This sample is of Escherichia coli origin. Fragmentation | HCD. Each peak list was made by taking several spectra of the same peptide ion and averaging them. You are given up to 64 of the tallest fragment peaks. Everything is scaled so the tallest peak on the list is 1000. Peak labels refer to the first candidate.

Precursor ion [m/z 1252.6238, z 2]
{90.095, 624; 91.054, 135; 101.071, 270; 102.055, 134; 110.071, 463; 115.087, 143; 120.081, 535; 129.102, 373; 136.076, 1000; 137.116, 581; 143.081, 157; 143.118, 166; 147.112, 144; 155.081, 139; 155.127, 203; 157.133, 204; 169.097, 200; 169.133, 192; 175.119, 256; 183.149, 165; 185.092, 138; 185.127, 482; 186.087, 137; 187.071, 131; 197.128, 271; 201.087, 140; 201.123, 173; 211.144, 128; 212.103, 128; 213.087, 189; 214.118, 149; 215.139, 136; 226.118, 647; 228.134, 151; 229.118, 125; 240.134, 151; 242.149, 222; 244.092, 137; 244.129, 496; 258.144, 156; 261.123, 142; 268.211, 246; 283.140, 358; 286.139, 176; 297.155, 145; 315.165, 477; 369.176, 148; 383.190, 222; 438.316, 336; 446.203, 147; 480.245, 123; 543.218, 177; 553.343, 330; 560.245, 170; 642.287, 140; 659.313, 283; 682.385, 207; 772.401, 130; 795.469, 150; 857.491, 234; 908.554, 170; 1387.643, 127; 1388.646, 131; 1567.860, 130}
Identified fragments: 244.13 -> b3 +GSV, 315.17 -> b4 +A, 226.12 -> b3-H2O, 297.16 -> b4-H2O, 101.07 -> imm(Q), 102.06 -> imm(E), 136.08 -> imm(Y)
Interpretation: GSVAIDDEGTPGQYNVLIEN(deam)GILK(deam)
ID confidence: 0.50
Runners-up: GSVAIDDEGTPGQYN(deam)VLIENGILK(deam) (0.05)
The doubt is over which residue is modified.